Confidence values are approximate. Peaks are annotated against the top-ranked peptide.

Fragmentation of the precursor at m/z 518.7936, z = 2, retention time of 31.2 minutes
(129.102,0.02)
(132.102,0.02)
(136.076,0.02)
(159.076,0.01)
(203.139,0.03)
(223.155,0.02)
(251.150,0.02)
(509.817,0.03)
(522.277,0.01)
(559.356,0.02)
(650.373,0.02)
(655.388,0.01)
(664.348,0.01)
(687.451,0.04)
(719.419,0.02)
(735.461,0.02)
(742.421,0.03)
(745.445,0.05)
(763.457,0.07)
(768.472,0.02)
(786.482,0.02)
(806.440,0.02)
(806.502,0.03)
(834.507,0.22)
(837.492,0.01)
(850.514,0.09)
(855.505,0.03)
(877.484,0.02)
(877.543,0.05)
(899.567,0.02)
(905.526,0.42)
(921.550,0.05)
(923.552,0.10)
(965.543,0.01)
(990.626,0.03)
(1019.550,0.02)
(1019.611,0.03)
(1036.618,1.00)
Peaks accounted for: 850.514 -> y7 | 921.550 -> y8 | 687.451 -> y6 | 203.139 -> y2 | 136.076 -> imm Y | 559.356 -> y5 | 132.102 -> y1 | 159.076 -> a2
Interpretation: DAYKRTVAL
How sure: 90%
Runners-up: nothing close
Monoisotopic mass: 1035.5713 Da
Intensity explained: 10%
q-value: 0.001
Protein: Mitochondrial inner membrane m-AAA protease component AFG3L2 (AFG3L2, Q9Y4W6)
Position in protein: 707-715
Species: Homo sapiens
Precursor neutral mass: 1035.573 Da
Order not shown by the fragments: R5-V7
Probable second peptide in the scan: HIRDKLAAI (2+, m/z 518.82): 251.150 -> b2 | 522.277 -> b4 | 650.373 -> b5 | 763.457 -> b6 | 786.482 -> y7 | 899.567 -> y8 | 905.526 -> b8

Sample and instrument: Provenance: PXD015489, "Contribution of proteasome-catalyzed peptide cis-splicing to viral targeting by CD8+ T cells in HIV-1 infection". Source species: Homo sapiens. Sample details: strain: C8166; material: T cell line cells; treatment: uninfected; extract: HLA class I-bound peptides (W6/32 immunoprecipitation). Sample preparation did not include digestion with a protease. Which instrument? Orbitrap Fusion Lumos.